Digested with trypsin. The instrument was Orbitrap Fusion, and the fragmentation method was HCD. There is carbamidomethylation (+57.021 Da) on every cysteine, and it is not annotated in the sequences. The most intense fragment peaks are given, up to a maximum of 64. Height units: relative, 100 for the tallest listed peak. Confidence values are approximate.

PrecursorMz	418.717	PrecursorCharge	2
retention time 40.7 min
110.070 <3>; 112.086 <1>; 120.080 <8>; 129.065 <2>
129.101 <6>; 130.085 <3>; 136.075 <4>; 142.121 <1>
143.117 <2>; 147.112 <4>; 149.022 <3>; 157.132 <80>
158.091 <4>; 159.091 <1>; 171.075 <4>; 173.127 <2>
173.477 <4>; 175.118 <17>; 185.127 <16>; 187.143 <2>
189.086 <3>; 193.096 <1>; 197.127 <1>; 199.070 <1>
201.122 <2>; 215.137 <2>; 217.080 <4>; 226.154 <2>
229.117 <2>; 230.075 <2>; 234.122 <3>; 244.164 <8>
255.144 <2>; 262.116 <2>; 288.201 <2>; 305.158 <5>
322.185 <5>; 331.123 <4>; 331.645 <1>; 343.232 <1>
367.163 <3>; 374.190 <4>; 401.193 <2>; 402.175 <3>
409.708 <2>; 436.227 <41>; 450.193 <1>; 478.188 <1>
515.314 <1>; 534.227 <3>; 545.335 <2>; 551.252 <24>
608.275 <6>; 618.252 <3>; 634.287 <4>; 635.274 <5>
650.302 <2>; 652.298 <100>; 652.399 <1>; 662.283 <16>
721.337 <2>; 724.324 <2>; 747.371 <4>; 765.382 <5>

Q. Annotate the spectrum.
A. 175.12 = y1 +R | 322.19 = y2 +F | 436.23 = y3 +N | 551.25 = y4 +D | 652.30 = y5 +T | 765.38 = y6 +L | 185.13 = b2 +AL | 158.09 = y1-NH3 | 305.16 = y2-NH3 | 534.23 = y4-NH3 | 634.29 = y5-H2O | 635.27 = y5-NH3 | 747.37 = y6-H2O | 374.19 = y6-H2O 2+ | 157.13 = a2 | 409.71 = precursor-H2O 2+ | 187.14 = internal-LT-CO | 189.09 = internal-TD-CO | 197.13 = internal-LT-H2O | 199.07 = internal-TD-H2O | 215.14 = internal-LT | 217.08 = internal-TD | 230.08 = internal-DN | 234.12 = internal-NF-CO | 262.12 = internal-NF | 331.12 = internal-TDN | 478.19 = internal-TDNF | 112.09 = R-NH3 immonium | 120.08 = F immonium

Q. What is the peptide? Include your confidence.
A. ALTDNFR
Confidence: 99%

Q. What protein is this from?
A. Sorcin-like isoform X1 (ROHU_015517, A0A498NPI3), residues 196 to 202 (shared; other genes: 1).

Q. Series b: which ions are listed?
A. b2.

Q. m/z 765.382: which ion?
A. mz=765.382; ion=y6; description=the last 6 residues (LTDNFR), charge 1+